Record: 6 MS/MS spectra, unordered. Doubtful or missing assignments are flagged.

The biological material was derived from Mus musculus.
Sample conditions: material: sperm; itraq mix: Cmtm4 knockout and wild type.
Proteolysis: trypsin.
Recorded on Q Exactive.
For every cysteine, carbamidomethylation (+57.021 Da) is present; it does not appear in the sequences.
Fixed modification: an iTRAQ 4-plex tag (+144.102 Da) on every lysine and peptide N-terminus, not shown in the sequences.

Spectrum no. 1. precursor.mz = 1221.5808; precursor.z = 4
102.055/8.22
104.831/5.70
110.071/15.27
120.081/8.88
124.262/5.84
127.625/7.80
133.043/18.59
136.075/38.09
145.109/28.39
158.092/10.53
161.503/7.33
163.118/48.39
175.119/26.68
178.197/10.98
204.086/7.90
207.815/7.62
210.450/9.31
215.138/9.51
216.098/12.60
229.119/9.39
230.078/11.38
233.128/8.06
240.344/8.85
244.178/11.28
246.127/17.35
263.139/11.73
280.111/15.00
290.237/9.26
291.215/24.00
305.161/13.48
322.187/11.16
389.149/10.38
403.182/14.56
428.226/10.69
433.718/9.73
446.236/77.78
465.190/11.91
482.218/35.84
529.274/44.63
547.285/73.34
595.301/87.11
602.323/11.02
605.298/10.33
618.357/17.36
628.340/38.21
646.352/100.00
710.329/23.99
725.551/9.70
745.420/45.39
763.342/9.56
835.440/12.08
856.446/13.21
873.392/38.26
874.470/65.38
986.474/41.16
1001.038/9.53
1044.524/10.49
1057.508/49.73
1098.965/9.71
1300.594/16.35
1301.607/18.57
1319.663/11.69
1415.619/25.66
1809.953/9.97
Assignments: nothing assigned
Putative IDs: unassigned

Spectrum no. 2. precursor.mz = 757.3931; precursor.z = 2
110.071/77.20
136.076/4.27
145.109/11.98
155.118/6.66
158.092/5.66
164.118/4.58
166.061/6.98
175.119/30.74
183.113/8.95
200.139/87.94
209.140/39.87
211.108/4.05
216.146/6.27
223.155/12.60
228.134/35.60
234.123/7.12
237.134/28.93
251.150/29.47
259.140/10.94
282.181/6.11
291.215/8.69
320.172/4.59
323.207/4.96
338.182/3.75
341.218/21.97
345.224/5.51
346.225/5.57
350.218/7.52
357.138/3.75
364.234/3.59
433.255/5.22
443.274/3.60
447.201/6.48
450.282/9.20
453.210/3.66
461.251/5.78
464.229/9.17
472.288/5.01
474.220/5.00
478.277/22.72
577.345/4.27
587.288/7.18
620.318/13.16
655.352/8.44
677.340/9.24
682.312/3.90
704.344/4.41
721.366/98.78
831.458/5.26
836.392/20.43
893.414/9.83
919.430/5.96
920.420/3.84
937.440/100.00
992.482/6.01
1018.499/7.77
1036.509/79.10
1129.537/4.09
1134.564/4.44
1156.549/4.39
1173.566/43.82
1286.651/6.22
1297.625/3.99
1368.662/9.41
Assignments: nothing assigned
Putative IDs: not identified

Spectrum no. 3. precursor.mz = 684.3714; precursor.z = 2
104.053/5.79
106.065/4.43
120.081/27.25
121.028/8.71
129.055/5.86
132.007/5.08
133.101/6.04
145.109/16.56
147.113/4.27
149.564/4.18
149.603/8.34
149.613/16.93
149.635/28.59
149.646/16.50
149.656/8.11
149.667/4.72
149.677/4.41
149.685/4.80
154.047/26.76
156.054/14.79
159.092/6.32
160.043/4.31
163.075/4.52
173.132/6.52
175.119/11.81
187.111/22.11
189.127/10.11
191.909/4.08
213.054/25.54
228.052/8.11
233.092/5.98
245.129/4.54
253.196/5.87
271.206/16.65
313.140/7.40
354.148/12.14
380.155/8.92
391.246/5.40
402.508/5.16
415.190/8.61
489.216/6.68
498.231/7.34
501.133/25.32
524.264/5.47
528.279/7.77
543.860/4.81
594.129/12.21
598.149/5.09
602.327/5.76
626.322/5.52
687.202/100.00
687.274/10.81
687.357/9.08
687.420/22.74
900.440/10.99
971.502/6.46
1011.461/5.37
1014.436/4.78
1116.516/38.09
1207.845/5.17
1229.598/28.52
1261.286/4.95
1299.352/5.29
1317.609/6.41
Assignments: nothing assigned
Putative IDs: no peptide assigned

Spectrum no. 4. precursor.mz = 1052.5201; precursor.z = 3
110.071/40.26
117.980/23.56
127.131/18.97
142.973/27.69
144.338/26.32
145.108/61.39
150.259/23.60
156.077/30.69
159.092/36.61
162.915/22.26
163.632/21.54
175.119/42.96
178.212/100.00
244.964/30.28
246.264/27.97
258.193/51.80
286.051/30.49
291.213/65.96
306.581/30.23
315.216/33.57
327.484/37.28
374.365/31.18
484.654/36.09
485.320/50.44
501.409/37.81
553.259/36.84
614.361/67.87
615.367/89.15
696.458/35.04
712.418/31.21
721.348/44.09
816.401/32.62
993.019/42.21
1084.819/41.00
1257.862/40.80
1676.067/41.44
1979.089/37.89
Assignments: nothing assigned
Putative IDs: unidentified

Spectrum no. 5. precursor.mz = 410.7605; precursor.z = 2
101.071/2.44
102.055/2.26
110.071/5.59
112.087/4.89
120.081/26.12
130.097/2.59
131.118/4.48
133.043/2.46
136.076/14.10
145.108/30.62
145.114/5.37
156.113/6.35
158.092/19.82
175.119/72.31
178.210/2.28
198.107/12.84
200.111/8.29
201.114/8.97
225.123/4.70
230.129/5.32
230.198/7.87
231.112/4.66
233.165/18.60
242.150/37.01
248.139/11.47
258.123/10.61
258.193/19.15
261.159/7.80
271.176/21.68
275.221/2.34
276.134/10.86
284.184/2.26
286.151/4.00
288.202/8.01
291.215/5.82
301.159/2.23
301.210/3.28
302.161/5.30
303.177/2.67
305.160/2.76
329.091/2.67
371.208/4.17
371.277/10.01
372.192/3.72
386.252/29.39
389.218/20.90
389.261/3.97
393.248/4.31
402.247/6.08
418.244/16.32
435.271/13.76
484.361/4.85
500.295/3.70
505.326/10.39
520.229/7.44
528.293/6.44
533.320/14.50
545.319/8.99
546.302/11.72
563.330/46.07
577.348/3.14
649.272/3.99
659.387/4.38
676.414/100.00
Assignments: nothing assigned
Putative IDs: unassigned

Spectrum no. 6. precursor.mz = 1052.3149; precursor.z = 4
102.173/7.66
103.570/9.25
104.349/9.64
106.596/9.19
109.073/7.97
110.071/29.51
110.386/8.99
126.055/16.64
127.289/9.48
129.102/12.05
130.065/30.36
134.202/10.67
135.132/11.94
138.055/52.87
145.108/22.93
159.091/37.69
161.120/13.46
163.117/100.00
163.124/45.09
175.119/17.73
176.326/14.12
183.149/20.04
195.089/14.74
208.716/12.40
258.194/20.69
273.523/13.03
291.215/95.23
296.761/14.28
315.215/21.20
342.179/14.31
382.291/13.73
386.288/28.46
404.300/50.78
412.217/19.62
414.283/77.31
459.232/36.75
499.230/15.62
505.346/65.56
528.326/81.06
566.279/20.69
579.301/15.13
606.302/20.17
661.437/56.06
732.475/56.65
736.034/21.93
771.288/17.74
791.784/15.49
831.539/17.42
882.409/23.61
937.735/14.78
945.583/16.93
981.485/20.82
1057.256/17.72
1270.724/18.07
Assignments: nothing assigned
Putative IDs: unassigned